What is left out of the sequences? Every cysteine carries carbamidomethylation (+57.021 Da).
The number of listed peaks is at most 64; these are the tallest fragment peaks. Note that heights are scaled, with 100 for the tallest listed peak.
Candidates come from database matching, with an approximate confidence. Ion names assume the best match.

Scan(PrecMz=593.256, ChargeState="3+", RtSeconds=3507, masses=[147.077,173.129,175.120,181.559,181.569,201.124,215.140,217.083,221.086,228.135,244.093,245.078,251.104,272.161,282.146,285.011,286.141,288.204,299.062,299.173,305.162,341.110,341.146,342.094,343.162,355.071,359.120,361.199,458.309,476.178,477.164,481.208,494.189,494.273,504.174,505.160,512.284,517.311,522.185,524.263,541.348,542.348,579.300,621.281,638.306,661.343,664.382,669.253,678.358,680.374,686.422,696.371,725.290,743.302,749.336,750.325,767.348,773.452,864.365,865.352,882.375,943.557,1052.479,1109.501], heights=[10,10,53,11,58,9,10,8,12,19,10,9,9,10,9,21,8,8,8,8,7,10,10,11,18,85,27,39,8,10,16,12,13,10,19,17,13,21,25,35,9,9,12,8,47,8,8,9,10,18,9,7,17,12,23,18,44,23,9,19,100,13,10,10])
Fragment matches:
  175.120 y1
  217.083 internal-DE-CO
  228.135 internal-GK[Acetyl]
  244.093 b2
  245.078 internal-DE
  286.141 internal-K[Acetyl]D
  341.110 b3-H2O
  342.094 b3-NH3
  343.162 internal-GK[Acetyl]D
  359.120 b3
  361.199 y2
  494.189 a4
  504.174 b4-H2O
  505.160 b4-NH3
  522.185 b4
  524.263 y3
  621.281 y4-NH3
  638.306 y4
  669.253 b5
  749.336 y5-H2O
  750.325 y5-NH3
  767.348 y5
  864.365 y6-H2O
  865.352 y6-NH3
  882.375 y6
  1052.479 y7
  1109.501 y8
Proposed sequence: QDDYFGK[Acetyl]DENYWR - confident, 99%
Modifications: acetylation on K7
Formula: C80H104N20O27
Monoisotopic mass: 1776.7380 Da
Matched intensity: 53%
Bonds covered: 11 of 12
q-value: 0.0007
Organism: Saccharomyces cerevisiae
Precursor neutral mass: 1776.746 Da
Stretches of unproven order: Q1-D2

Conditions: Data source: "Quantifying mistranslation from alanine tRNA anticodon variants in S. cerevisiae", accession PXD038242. In terms of species, the sample is from Saccharomyces cerevisiae. Recorded for this sample: material: cells; medium: medium lacking leucine and uracil. The protease here was trypsin. Note that the data were acquired on Orbitrap Eclipse with HCD fragmentation.